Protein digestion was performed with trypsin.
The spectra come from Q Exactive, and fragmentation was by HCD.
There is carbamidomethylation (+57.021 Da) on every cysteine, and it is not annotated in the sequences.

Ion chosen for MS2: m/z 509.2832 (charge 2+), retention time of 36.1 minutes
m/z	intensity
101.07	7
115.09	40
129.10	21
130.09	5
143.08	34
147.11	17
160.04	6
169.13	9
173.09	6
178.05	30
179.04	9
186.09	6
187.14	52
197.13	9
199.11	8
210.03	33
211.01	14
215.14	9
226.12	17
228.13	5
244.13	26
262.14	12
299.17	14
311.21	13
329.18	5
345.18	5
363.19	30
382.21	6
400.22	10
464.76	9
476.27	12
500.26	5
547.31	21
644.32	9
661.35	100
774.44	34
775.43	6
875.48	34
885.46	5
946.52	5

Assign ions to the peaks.
m/z 115.09: a2
m/z 129.10: y1-18
m/z 130.09: y1-17
m/z 143.08: b2
m/z 147.11: y1
m/z 173.09: int. AT
m/z 186.09: int. NA
m/z 187.14: int. TI-28
m/z 197.13: int. TI-18
m/z 215.14: int. TI
m/z 226.12: b3-18
m/z 228.13: int. IN
m/z 244.13: b3
m/z 262.14: y2
m/z 299.17: int. INA
m/z 329.18: int. TIN
m/z 345.18: y3-18
m/z 363.19: y3
m/z 400.22: int. ATIN
m/z 464.76: y9-18(2+)
m/z 476.27: y4
m/z 547.31: y5
m/z 644.32: y6-17
m/z 661.35: y6
m/z 774.44: y7
m/z 875.48: y8
m/z 946.52: y9

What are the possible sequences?
AATINALTDK [very strong]

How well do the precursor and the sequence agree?
Expected m/z 509.2824; deviation +1.6 ppm.

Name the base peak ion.
The ion y6 accounts for m/z 661.35: the last 6 residues (NALTDK), charge 1+.

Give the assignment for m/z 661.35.
The identity of the m/z 661.35 peak is y6: the last 6 residues (NALTDK), charge 1+.